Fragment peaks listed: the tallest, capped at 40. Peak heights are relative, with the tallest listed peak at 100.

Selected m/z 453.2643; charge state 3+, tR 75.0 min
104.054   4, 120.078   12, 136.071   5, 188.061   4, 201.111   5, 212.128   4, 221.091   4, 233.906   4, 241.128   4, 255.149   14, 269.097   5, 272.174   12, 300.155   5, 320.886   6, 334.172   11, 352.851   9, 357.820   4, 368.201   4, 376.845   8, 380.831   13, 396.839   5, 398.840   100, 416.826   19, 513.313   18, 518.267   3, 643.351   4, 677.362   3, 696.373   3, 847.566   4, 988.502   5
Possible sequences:
* YGIIVVAEGALPR 0.90
Modified residues: none; Calculated mass: 1356.7765 Da; Mass error: -4.0 ppm; Explained intensity: 22%; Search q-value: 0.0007; From protein: ATP-dependent 6-phosphofructokinase (pfkA, Q8NR14); Residues: 219-231; Species: Corynebacterium glutamicum; Measured neutral mass: 1356.771 Da
Explained peaks:
b2	221.091
y2-NH3	255.149
y2	272.174
internal VAE	300.155
b3	334.172
y5	513.313
y7-NH3	696.373

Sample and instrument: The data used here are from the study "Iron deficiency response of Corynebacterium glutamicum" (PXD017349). Organism(s): Corynebacterium glutamicum ATCC 13032. Recorded for this sample: strain: ATCC 13032; genotype: wild type; material: cells; medium: glucose minimal medium; time: late exponential phase; treatment: regular iron; dose: 36 µM iron. The proteins had been digested by trypsin. Data were collected on TripleTOF 6600.